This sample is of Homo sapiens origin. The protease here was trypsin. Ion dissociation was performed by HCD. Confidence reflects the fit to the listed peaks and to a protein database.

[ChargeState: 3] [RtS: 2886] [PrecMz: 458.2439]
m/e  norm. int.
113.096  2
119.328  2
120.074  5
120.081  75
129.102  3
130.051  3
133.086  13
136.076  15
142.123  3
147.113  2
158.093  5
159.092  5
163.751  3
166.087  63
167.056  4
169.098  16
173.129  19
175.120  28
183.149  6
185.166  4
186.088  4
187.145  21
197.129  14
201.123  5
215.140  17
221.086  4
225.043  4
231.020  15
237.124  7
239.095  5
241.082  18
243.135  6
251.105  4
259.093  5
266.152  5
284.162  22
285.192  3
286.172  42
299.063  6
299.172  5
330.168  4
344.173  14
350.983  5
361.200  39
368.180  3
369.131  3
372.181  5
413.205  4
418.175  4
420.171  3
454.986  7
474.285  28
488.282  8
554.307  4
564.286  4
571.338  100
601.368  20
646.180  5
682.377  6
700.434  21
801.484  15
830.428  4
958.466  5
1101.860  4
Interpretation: LTSIEEEPLWR [99%]
Modified residues: none
Molecular formula: C62H97N15O20
Mass error: +4.7 ppm
Share of listed intensity explained: 51%
Bond coverage: 6 of 10
Source protein: Sodium/glucose cotransporter 4 (SLC5A9, Q2M3M2)
Residues: 649-659
Order not shown by the fragments: L1-T2, S3-I4
Peaks accounted for:
- y1-NH3, 158.093
- immonium W, 159.092
- SI-CO internal, 173.129
- y1, 175.120
- a2, 187.145
- b2-H2O, 197.129
- SI internal, 201.123
- b2, 215.140
- EE-H2O internal, 241.082
- IE internal, 243.135
- EE internal, 259.093
- b3-H2O, 284.162
- y4++, 286.172
- SIE internal, 330.168
- y2-NH3, 344.173
- y2, 361.200
- IEE internal, 372.181
- y3, 474.285
- y4-NH3, 554.307
- y4, 571.338
- y5-H2O, 682.377
- y7, 958.466